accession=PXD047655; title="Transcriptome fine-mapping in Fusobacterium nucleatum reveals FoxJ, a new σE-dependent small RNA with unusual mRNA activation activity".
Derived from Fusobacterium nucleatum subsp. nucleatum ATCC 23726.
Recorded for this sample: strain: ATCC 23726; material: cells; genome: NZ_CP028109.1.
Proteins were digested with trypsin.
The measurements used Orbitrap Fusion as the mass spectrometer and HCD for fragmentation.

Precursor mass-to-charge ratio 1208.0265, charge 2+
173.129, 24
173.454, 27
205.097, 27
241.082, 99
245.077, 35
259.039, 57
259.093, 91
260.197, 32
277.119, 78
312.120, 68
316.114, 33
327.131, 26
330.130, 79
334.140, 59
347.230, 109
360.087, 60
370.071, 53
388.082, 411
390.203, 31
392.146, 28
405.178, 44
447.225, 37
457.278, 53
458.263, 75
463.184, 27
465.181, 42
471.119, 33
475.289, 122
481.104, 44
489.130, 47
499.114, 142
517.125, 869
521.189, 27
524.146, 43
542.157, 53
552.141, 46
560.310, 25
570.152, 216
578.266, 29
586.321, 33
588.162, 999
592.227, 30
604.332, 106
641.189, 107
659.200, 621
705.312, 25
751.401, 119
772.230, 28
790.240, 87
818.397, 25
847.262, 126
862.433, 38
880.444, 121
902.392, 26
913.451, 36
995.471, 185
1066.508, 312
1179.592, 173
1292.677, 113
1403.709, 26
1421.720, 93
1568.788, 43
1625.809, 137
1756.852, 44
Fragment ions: 260.197 [y2 +IK], 347.230 [y3 +S], 475.289 [y4 +Q], 604.332 [y5 +E], 751.401 [y6 +F], 880.444 [y7 +E], 995.471 [y8 +D], 1066.508 [y9 +A], 1179.592 [y10 +L], 1292.677 [y11 +L], 1421.720 [y12 +E], 1568.788 [y13 +F], 1625.809 [y14 +G], 1756.852 [y15 +M], 259.039 [b2 +C(pyrocam)D], 388.082 [b3 +E], 517.125 [b4 +E], 588.162 [b5 +A], 659.200 [b6 +A], 790.240 [b7 +M], 847.262 [b8 +G], 457.278 [y4-H2O], 458.263 [y4-NH3], 586.321 [y5-H2O], 862.433 [y7-H2O], 1403.709 [y12-H2O], 370.071 [b3-H2O], 499.114 [b4-H2O], 570.152 [b5-H2O], 641.189 [b6-H2O], 772.230 [b7-H2O], 360.087 [a3], 489.130 [a4], 205.097 [int(GF)], 241.082 [int(EE-H2O)], 245.077 [int(DE)], 259.093 [int(EE)], 277.119 [int(FE)], 312.120 [int(EEA-H2O)], 316.114 [int(ADE)], 330.130 [int(EEA)], 334.140 [int(GFE)], 390.203 [int(FEL)], 392.146 [int(DEF)], 405.178 [int(FEQ)], 447.225 [int(GFEL)], 463.184 [int(ADEF)], 465.181 [int(MGFE)], 521.189 [int(DEFE)]
Match: C(pyrocam)DEEAAMGFELLADEFEQSIK, 75%
Observed mass: 2414.038 Da